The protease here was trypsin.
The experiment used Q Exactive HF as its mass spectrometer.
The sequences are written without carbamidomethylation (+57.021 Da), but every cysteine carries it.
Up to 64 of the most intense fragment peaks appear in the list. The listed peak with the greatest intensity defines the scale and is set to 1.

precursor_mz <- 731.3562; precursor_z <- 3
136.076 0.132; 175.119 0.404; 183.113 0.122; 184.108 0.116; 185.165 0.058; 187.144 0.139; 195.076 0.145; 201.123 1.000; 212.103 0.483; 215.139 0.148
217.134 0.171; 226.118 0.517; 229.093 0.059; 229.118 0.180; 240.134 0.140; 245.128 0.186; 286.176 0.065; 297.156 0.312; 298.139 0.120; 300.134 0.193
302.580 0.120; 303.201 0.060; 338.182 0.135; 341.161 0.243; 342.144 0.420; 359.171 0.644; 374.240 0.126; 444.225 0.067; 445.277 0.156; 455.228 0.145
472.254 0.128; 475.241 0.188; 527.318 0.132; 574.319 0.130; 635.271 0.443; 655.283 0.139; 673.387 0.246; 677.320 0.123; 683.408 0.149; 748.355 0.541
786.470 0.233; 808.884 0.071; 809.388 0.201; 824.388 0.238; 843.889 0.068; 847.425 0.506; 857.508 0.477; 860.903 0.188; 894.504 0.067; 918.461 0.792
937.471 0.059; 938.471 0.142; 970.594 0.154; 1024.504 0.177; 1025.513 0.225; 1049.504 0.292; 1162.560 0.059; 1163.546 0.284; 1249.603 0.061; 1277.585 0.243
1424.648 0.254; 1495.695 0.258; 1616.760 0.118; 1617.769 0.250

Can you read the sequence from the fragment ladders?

Precursor: m/z 731.3562; charge: 3+; neutral mass: 2191.047 Da.

The y ladder begins at 19.018 (water plus a proton) and is read from the C-terminus:
y1 175.119: +156.101 = R
y2 338.182: +163.063 = Y
y3 475.241: +137.059 = H
y4 635.271: +160.030 = C(+57.02)
y5 748.355: +113.084 = L/I
y6 847.425: +99.070 = V
y7 918.461: +71.036 = A
y8 1049.504: +131.043 = M
y9 1163.546: +114.042 = N
y10 1277.585: +114.039 = N
y11 1424.648: +147.063 = F
y12 1495.695: +71.047 = A
Final y -> MH+: 696.36 = a stretch that the mass alone does not identify

b series | from N-terminus | start H+ (1.007):
b2 212.103: +211.096 = possibly N + P
b3 359.171: +147.068 = F
b4 472.254: +113.083 = L/I

The complement of y 1495.695 lies 225.11 from b 472.254: possibly P + Q

Sequence with mass gaps: [211.096]FL[225.11]AFNNMAVLCHYR. Mass does not tell L from I, so L stands for either.

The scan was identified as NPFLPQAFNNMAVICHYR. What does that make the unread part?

The gap of 211.096 is NP, calculated 211.096.
The gap of 225.11 is PQ, calculated 225.111.
Calculated mass 2191.046 Da; observed 2191.047 Da.

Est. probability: 99%
Fragment annotation: y_7+ = 918.461 | b_3+ = 359.171 | y_5+ = 748.355 | internal-PQ = 226.118 | y_6+ = 847.425 | b_2+ = 212.103 | y_4+ = 635.271 | b_3-NH3+ = 342.144 | y_1+ = 175.119 | internal-PQA = 297.156 | y_8+ = 1049.504 | y_9+ = 1163.546 | y_12+ = 1495.695 | y_11+ = 1424.648 | y_10+ = 1277.585 | b_3-H2O+ = 341.161 | y_14++ = 860.903 | y_3+ = 475.241 | internal-PF = 245.128 | internal-PF-CO = 217.134 | b_2-NH3+ = 195.076 | b_4-NH3+ = 455.228 | y_2+ = 338.182 | immonium Y = 136.076 | b_4+ = 472.254 | a_2+ = 184.108 | internal-PQAF = 444.225 | internal-NN = 229.093